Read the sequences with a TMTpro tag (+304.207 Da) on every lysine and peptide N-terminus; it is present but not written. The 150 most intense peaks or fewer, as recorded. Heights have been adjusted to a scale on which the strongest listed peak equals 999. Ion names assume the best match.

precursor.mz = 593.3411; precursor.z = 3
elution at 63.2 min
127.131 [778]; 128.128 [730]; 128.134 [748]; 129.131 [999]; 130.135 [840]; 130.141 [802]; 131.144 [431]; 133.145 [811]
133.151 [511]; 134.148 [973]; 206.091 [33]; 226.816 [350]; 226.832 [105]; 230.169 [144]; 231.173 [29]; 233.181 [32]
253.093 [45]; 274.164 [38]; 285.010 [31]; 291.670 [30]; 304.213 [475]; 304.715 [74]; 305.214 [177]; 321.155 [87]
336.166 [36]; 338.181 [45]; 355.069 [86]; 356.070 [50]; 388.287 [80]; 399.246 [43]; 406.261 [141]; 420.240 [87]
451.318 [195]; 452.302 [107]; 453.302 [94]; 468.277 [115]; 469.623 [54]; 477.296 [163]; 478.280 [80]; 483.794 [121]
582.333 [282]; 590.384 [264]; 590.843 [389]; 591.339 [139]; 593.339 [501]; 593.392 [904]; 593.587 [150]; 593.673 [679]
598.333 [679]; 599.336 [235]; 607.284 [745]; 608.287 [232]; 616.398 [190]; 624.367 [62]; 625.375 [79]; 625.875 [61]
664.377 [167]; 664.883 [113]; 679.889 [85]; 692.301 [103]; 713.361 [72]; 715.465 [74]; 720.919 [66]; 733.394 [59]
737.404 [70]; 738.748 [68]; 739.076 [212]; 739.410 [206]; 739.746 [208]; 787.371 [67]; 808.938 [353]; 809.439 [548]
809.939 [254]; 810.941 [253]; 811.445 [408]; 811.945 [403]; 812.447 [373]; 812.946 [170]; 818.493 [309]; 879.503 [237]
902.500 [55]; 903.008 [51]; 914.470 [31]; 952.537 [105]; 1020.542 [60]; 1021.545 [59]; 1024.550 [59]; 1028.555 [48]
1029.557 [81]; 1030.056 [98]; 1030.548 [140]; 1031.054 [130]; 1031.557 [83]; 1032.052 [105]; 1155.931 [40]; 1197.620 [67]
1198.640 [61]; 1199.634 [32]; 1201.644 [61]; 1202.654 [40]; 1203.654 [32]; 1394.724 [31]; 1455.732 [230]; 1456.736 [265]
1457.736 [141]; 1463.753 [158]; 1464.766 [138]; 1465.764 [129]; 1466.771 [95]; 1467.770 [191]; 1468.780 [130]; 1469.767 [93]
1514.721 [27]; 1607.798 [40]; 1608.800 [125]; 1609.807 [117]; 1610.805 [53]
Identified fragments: 129.131 is reporter; 134.148 is reporter; 130.135 is reporter; 133.145 is reporter; 130.141 is reporter; 127.131 is reporter; 128.134 is reporter; 128.128 is reporter; 593.673 is parent^3+i; 598.333 is y4; 133.151 is reporter; 593.339 is parent^3; 131.144 is reporter; 590.843 is b5^2; 582.333 is b5-NH3^2; 599.336 is y4+i; 305.214 is intact tag; 664.377 is b6^2; 591.339 is b5^2+i; 483.794 is b3^2; 664.883 is b6^2+i; 420.240 is b1; 321.155 is y2-NH3; 679.889 is y8^2; 713.361 is y5; 720.919 is b7^2; 338.181 is y2
Assignment: DNKVDFLYR - 99%
Modifications: only the fixed ones
Formula: C69[13C]14H130N16[15N]4O22
Error: -0.3 ppm
Explained intensity: 47%
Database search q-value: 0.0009
Organism: Bdellovibrio bacteriovorus
Measured neutral mass: 1777.001 Da
Order taken from the database: N2-K3, Y8-R9

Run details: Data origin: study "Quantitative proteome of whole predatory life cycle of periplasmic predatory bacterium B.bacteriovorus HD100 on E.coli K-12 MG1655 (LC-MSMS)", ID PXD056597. The sample material stems from Bdellovibrio bacteriovorus HD100. Sample conditions: strain: HD100 and K-12 MG1655; material: cell pellet; genotype: wild type; medium: Ca/HEPES buffer. Protease: trypsin. Acquired on Orbitrap Fusion Lumos.